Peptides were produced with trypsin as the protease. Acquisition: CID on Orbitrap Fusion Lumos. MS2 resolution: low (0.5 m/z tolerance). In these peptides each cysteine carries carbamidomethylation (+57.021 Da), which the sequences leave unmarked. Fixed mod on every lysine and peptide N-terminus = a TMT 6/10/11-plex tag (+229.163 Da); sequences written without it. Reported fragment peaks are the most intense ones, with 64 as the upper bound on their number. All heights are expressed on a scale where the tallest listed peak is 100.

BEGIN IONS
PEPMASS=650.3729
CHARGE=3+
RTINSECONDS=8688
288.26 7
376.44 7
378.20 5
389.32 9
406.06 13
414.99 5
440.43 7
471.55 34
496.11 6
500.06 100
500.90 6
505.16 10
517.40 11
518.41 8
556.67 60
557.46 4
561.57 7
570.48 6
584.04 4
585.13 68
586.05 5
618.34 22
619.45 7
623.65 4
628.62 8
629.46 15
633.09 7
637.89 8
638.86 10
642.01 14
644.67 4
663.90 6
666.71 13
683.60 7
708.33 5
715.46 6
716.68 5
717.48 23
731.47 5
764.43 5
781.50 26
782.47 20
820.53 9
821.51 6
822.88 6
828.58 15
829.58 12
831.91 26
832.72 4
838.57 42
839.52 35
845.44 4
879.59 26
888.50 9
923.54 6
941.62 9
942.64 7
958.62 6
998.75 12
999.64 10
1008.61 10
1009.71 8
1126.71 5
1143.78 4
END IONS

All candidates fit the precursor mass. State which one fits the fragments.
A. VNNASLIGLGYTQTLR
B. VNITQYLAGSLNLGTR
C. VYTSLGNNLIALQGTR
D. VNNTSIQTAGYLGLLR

A
The matched b and y ions number 15 for A, 3 for B, 0 for C and 2 for D.

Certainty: 99%
Fragment annotation: 500.06 -> b8²⁺, 585.13 -> b10²⁺, 556.67 -> b9²⁺, 838.57 -> y7, 471.55 -> b7²⁺, 781.50 -> y6, 831.91 -> b14²⁺, 618.34 -> y5, 828.58 -> b6, 666.71 -> b11²⁺, 998.75 -> b8, 517.40 -> y4, 505.16 -> y9²⁺, 1008.61 -> y9, 389.32 -> y3, 941.62 -> b7, 820.53 -> y7-H2O, 561.57 -> y10²⁺, 619.45 -> y5 M+1, 288.26 -> y2, 942.64 -> b7 M+1, 923.54 -> b7-H2O, 715.46 -> b5, 764.43 -> y6-NH3